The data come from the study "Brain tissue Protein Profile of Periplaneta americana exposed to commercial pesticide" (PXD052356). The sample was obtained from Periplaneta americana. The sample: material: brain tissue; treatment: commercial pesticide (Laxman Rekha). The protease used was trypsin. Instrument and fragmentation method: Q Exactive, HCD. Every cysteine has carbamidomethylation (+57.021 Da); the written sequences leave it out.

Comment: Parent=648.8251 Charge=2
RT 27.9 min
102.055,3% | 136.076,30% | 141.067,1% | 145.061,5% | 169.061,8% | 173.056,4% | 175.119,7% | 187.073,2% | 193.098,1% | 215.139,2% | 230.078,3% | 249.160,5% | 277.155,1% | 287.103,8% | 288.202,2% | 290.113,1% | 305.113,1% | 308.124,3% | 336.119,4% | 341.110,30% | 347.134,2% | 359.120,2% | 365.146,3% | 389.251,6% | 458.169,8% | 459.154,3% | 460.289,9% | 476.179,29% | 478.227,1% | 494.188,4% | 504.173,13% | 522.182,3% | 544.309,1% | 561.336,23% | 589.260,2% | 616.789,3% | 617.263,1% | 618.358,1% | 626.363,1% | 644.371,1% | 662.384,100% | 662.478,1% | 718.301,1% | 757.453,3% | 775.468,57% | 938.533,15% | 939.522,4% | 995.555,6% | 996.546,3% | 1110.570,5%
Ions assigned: 102.055 -> a1+ | 136.076 -> imm(Y) | 145.061 -> int(GN[Deamidated]-CO) | 169.061 -> b2-H2O+ | 173.056 -> int(GN[Deamidated]) | 175.119 -> y1+ | 187.073 -> b2+ | 215.139 -> int(IT) | 230.078 -> int(GN[Deamidated]G) | 249.160 -> int(YI-CO) | 277.155 -> int(YI) | 288.202 -> y2+ | 336.119 -> int(N[Deamidated]GY) | 341.110 -> b4-H2O+ | 359.120 -> b4+ | 389.251 -> y3+ | 460.289 -> y4+ | 494.188 -> a5+ | 504.173 -> b5-H2O+ | 522.182 -> b5+ | 544.309 -> y5-NH3+ | 561.336 -> y5+ | 617.263 -> b6-H2O+ | 644.371 -> y6-H2O+ | 662.384 -> y6+ | 718.301 -> b7-H2O+ | 757.453 -> y7-H2O+ | 775.468 -> y7+ | 938.533 -> y8+ | 995.555 -> y9+ | 1110.570 -> y10+
Proposed peptide: EGN[Deamidated]GYITTATLR 0.99
Mods: deamidation on N3
Chemical formula: C55H89N15O21
Mass error: -0.1 ppm
Matched intensity: 82%
Bonds covered: 10 of 11
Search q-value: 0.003
Measured neutral mass: 1295.636 Da
Residues whose order the peaks leave open: E1-G2